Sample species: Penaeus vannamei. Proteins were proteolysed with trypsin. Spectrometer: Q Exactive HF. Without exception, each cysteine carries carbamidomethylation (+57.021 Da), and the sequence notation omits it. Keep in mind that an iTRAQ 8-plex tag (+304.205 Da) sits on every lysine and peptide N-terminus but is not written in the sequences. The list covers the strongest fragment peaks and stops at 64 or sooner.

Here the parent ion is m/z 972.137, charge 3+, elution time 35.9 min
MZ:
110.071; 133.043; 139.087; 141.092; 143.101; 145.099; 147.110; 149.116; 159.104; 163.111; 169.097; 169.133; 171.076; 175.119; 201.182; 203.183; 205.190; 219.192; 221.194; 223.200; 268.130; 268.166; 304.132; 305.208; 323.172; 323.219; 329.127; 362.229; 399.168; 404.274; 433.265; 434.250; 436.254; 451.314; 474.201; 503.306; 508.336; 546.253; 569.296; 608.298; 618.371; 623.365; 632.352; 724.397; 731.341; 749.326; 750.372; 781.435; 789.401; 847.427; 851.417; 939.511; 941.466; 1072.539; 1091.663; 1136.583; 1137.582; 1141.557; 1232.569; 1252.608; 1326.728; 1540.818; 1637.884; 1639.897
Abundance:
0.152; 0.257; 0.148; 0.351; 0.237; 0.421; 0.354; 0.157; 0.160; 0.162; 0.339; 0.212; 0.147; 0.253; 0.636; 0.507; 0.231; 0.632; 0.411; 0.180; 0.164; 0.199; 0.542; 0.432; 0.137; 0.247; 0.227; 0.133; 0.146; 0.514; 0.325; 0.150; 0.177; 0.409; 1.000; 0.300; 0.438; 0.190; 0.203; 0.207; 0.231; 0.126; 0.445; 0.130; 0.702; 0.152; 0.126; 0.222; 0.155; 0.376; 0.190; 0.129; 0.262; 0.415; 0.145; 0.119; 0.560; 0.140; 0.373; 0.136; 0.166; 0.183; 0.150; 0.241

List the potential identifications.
{"PTPSCPGACPAVYDPVCGTDGK": "99%"}

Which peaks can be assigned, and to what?
imm. C(cam) 133.043; int. PAV 268.166; int. ACP 329.127; y1 451.314; b2 503.306; y2 508.336; int. PAVYD 546.253; y8(2+) 569.296; y3 623.365; y5 781.435; b5 847.427; y6 941.466; b8 1072.539; y8 1137.582; b9 1232.569; y9 1252.608

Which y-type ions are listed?
y1, y2, y3, y5, y6, y8 and y9.